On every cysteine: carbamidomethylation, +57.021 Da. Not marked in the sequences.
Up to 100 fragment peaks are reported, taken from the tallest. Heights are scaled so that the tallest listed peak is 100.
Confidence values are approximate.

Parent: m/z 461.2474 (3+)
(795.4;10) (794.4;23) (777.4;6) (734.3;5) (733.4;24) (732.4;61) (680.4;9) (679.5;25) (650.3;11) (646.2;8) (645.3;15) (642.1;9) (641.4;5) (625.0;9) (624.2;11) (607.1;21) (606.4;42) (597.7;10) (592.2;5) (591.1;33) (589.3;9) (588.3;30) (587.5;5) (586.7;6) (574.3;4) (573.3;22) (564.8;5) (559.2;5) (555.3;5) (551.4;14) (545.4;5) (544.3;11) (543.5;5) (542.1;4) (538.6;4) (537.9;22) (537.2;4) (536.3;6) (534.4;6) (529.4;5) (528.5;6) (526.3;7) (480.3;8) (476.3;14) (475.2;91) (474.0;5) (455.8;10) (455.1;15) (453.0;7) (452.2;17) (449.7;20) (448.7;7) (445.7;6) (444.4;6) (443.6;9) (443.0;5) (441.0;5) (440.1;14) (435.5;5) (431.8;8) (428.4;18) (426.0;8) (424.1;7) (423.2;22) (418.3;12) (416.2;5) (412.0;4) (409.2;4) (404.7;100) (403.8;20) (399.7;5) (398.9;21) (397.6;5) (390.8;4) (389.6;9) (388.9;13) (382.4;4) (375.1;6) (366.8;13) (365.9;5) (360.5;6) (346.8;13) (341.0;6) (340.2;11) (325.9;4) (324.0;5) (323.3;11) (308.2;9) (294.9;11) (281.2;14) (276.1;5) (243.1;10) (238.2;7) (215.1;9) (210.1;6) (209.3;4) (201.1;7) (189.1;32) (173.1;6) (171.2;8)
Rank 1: VAHDINSGIGHAGK(+6.02), probability 99%
PTMs: a heavy SILAC label on K14
Chemical formula: C52[13C]6H94N20O19
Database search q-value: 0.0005
Source protein: Suprabasin (Sbsn, E9QPB2)
Protein's organism: Mus musculus
Peak identities:
210.1: y2
281.2: y3
294.9: y6²⁺
308.2: b3
323.3: y7²⁺
366.8: y8²⁺
404.7: y12³⁺
418.3: y4
423.2: b4
424.1: b4 M+1
475.2: y5
476.3: y5 M+1
480.3: y10²⁺
536.3: b5
537.9: y11²⁺
551.4: b11²⁺
588.3: y6
589.3: y6 M+1
606.4: y12²⁺
642.1: y13²⁺
645.3: y7
646.2: y7 M+1
650.3: b6
732.4: y8
733.4: y8 M+1
794.4: b8
795.4: b8 M+1

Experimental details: organism=Mus musculus. The sample: treatment: pulsed SILAC heavy lysine diet. Digestion: trypsin. Peptide fragmentation: CID. Low-resolution MS/MS; allow 0.5 m/z on fragment masses.